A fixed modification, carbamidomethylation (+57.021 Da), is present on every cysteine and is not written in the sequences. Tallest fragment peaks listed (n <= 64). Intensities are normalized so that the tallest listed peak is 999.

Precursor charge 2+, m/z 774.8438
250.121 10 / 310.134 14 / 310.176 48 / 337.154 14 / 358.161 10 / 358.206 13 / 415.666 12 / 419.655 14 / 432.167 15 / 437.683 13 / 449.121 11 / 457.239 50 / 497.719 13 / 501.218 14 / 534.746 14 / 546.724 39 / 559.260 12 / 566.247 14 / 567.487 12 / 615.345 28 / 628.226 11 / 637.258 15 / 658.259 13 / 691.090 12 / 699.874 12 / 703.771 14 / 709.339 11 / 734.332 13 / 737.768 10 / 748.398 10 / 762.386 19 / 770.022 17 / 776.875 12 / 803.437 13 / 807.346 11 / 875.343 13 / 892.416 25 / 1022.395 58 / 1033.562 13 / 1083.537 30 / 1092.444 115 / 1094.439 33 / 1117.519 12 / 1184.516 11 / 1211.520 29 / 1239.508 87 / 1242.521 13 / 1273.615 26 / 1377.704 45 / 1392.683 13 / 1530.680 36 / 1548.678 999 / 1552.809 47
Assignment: CDRPEESFAFYK
Confidence in the match: firm, 99%
Chemical formula: C69H97N17O22S | Calculated monoisotopic mass: 1547.6715 Da | Share of listed intensity explained: 68% | Bonds covered: 6 of 11 | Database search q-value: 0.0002 | Protein match: Protein SPATA31F3 (Spata31f3, Q80YD3) | Residues: 316-327 | Protein's organism: Mus musculus | Measured neutral mass: 1547.673 Da | Residues the ladder does not order: C1-D2, P4-E5, S7-A9, Y11-K12
Peak identities: [(310.18, "y2"), (432.17, "b3"), (457.24, "y3"), (546.72, "b9++"), (559.26, "y9++"), (658.26, "b5"), (762.39, "y6"), (1092.44, "b9"), (1117.52, "y9"), (1211.52, "a10"), (1239.51, "b10"), (1273.62, "y10"), (1548.68, "precursor")]

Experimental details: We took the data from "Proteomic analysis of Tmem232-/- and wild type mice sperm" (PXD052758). organism=Mus musculus. Experimental condition: material: sperm from caudal epididymis; time: 8 weeks old; multiplexed genotypes: Tmem232 knockout and wild type. Cleavage enzyme: trypsin. Acquisition was done on timsTOF Pro. These are deconvoluted peaks, so an ion of higher charge, the precursor included, can appear at its 1+ m/z.